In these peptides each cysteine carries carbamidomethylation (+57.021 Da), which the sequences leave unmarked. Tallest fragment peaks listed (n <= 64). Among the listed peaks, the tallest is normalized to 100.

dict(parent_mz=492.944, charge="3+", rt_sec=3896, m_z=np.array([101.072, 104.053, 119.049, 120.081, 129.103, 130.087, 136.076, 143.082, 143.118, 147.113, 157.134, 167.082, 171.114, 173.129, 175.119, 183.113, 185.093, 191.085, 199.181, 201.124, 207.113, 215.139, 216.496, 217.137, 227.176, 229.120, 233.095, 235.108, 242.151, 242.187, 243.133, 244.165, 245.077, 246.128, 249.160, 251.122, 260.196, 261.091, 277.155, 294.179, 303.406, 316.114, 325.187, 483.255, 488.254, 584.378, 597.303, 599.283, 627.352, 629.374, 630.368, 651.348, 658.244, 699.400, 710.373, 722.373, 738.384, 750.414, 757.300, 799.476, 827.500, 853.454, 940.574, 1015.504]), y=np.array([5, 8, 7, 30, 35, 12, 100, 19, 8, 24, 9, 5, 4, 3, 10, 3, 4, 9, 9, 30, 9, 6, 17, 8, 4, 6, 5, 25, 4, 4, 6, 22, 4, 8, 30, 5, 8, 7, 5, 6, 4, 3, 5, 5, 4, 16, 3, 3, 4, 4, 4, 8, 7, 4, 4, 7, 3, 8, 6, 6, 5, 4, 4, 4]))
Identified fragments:
147.11 → y1
260.20 → y2
244.17 → y4²⁺
584.38 → y5
699.40 → y6
827.50 → y7
940.57 → y8
277.16 → b2
129.10 → y1-H2O
130.09 → y1-NH3
242.19 → y2-H2O
249.16 → a2
325.19 → int. PNI
488.25 → int. MLKD
104.05 → immonium M
136.08 → immonium Y
Top hit: YLEMLKDPNIIK
Confidence in the match: 99%
Mods: none
Molecular formula: C68H113N15O19S
Calculated mass: 1475.8058 Da
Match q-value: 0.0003
Stretches of unproven order: Y1-L2, E3-M4, N9-I10

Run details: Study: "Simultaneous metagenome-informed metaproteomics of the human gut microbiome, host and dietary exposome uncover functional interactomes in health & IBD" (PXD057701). Species listed for the study: Homo sapiens and Mus musculus. The proteins underwent trypsin digestion. Dissociation method: HCD.